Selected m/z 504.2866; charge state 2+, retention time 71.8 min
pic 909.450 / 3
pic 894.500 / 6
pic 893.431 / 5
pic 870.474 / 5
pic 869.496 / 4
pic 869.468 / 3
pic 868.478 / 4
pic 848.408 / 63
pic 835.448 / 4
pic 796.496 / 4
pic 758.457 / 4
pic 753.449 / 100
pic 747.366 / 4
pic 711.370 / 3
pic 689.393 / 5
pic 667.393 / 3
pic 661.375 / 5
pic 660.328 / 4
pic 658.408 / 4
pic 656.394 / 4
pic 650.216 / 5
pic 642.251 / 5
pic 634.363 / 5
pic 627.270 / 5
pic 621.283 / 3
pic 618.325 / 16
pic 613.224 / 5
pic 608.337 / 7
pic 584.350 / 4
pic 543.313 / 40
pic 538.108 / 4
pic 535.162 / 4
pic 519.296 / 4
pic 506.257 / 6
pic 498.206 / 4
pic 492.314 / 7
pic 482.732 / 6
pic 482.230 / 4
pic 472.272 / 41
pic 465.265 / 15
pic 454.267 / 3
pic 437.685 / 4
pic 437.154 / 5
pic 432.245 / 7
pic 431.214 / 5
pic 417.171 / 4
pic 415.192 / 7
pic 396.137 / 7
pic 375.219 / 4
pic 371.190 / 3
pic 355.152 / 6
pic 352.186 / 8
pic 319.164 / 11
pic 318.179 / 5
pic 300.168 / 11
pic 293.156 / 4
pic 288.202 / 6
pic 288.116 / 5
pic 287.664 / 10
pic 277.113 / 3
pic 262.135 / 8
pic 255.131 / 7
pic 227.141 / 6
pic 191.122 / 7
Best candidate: [Delta:H(2)C(2)]-IDPLAPLDK (high, 90%)
Modified residues: an acetaldehyde adduct on the N-terminus
Error: -11.2 ppm
Explained intensity: 43%
Cleavages seen: 7 of 8
Protein: Alcohol dehydrogenase class-3 (ADH5, P11766)
Position in protein: 160-168
Precursor neutral mass: 1006.559 Da
Order taken from the database: D8-K9
Annotated peaks: y2 = 262.135, y3 = 375.219, y4 = 472.272, y5 = 543.313, y6 = 656.394, y7 = 753.449, y8 = 868.478, b2 = 255.131, b3 = 352.186, b4 = 465.265, y4-H2O = 454.267, a2 = 227.141, int PLAPL = 492.314

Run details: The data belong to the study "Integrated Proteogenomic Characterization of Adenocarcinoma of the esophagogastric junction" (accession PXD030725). Organism of origin: Homo sapiens. The protease used was trypsin. Instrument used: autoflex.